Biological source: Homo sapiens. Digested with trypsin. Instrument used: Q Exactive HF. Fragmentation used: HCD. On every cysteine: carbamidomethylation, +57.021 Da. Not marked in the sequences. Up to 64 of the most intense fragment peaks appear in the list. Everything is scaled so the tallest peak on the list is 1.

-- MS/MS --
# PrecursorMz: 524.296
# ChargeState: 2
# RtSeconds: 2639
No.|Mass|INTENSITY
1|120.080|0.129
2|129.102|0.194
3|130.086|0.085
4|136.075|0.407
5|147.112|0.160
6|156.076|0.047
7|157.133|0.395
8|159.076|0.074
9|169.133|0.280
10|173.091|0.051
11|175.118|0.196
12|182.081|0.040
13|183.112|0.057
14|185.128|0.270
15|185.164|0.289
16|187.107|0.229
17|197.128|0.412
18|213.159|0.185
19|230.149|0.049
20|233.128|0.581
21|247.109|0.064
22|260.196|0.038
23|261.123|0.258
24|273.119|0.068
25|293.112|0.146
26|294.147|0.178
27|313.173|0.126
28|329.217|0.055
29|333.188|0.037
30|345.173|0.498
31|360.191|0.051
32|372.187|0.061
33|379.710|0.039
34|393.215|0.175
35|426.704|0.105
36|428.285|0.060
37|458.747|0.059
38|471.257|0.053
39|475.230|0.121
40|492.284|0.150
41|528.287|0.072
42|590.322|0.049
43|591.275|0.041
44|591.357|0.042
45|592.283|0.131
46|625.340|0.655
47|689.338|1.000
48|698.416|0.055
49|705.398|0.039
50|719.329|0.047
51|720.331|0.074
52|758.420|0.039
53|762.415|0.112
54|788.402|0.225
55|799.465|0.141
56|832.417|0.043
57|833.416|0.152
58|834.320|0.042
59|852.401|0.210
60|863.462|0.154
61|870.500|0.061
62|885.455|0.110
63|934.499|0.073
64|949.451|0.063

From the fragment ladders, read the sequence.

The uncharged mass of the precursor at m/z 524.296 (2+) is 1046.577 Da.

Stepping through the y ions from the C-terminus, beginning from water plus a proton (19.018):
y1 147.112: +128.094 = K
y2 294.147: +147.035 = M(+15.99)
y3 393.215: +99.068 = V
y4 492.284: +99.069 = V
y5 591.357: +99.073 = V
y6 705.398: +114.041 = N
y7 762.415: +57.017 = G
y8 863.462: +101.047 = T
y9 934.499: +71.037 = A
From the last y ion to the whole peptide (MH+): 113.09 = L/I

The matched peptide is LATGNVVVM[+15.9949]K, calculated mass 1046.579 Da. These steps cannot tell L from I.

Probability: 0.99
Fragment annotation: y1 +K at 147.112 | y2 +M[+15.9949] at 294.147 | y3 +V at 393.215 | y4 +V at 492.284 | y5 +V at 591.357 | y6 +N at 705.398 | y7 +G at 762.415 | y8 +T at 863.462 | y9 +A at 934.499 | b2 +LA at 185.128 | y1-H2O at 129.102 | y1-NH3 at 130.086 | y2-CH4SO at 230.149 | y3-CH4SO at 329.217 | y4-CH4SO at 428.285 | y7-CH4SO at 698.416 | y8-CH4SO at 799.465 | y9-CH4SO at 870.500 | y9-H2O^2+ at 458.747 | a2 at 157.133